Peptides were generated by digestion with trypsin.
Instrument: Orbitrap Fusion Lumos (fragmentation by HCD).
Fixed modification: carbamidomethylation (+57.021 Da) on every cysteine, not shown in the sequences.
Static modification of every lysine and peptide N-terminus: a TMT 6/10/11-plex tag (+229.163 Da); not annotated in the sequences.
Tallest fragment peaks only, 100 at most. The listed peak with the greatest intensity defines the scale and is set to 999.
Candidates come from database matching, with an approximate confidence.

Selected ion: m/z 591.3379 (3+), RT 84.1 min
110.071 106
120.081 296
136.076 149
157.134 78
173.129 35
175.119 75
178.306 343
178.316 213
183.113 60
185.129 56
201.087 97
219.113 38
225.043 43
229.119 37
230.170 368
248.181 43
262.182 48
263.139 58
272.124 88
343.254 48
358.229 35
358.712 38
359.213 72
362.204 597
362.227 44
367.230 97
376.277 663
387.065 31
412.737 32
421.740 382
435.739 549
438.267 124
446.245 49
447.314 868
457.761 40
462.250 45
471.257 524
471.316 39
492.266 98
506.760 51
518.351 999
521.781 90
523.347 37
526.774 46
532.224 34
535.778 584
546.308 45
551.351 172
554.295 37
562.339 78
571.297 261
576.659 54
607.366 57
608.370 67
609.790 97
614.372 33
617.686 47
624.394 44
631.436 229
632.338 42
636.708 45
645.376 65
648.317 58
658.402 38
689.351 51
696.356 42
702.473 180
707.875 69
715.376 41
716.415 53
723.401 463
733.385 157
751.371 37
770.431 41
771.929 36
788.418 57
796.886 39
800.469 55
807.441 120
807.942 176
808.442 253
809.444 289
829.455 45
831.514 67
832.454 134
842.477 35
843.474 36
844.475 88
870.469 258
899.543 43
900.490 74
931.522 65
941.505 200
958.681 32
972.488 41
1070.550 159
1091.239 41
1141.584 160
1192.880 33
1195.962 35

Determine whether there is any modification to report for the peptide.
None to report.

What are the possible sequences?
HAIGDFAEALAAK (confidence 0.90)

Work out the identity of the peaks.
376.28 = y1, 447.31 = y2, 518.35 = y3, 631.44 = y4, 702.47 = y5, 831.51 = y6, 367.23 = b1, 438.27 = b2, 551.35 = b3, 608.37 = b4, 723.40 = b5, 362.20 = b5^2+, 870.47 = b6, 435.74 = b6^2+, 941.51 = b7, 471.26 = b7^2+, 1070.55 = b8, 535.78 = b8^2+, 1141.58 = b9, 571.30 = b9^2+, 462.25 = b7-18^2+, 526.77 = b8-18^2+, 842.48 = a6, 157.13 = internal AI-28, 185.13 = internal AI, 201.09 = internal AE, 219.11 = internal FA, 272.12 = internal AEA, 110.07 = imm H, 120.08 = imm F, 230.17 = intact tag, 843.47 = a6 iso1

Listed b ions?
b1, b2, b3, b4, b5, b6, b7, b8 and b9.

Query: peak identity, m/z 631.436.
m/z 631.436 represents y4, namely the last 4 residues (LAAK), charge 1+.